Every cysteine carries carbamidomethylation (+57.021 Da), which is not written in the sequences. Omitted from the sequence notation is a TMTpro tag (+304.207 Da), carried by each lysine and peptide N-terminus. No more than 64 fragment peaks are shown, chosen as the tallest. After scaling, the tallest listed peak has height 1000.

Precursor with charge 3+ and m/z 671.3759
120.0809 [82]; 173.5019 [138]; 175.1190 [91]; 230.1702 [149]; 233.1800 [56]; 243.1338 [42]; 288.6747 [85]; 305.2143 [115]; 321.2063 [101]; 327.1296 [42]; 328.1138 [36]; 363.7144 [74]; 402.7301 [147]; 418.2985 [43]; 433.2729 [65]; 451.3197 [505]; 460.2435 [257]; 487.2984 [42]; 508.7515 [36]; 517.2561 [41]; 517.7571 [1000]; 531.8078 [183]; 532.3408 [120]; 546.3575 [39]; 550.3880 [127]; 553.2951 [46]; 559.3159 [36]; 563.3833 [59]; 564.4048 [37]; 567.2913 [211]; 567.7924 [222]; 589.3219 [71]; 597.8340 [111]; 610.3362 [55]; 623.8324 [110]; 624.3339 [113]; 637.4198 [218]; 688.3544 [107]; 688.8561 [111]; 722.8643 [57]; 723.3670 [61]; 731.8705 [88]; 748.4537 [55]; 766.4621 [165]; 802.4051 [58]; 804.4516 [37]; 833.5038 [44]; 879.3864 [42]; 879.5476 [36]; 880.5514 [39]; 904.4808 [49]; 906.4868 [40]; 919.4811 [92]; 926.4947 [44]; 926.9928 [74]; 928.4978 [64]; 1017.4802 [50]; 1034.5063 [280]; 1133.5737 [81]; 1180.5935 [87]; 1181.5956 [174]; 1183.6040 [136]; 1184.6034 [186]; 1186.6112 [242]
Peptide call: RDLDDDVIESVK, confident
Mods: only the fixed ones | Calculated monoisotopic mass: 2011.1083 Da | Source protein: Sodium-dependent neutral amino acid transporter B(0)AT2 (Slc6a15, Q08469) | Order taken from the database: R1-D2, L3-D4
Fragment annotation: 243.13 [IE internal], 288.67 [b2^2], 305.21 [tag ion], 402.73 [b4^2], 451.32 [y1], 460.24 [b5^2], 508.75 [b6-18^2], 517.76 [b6^2], 550.39 [y2], 559.32 [b2-17], 567.29 [b7^2], 567.79 [b7^2 13C], 623.83 [b8^2], 624.33 [b8^2 13C], 637.42 [y3], 688.35 [b9^2], 688.86 [b9^2 13C], 722.86 [b10-18^2], 723.37 [b10-18^2 13C], 731.87 [b10^2], 748.45 [y4-18], 766.46 [y4], 804.45 [b4], 879.55 [y5], 880.55 [y5 13C], 919.48 [b5], 1017.48 [b6-17], 1034.51 [b6], 1133.57 [b7]

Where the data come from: The analysed material came from Rattus norvegicus. The proteins were cleaved with trypsin. Instrument and fragmentation method: Orbitrap Fusion, HCD.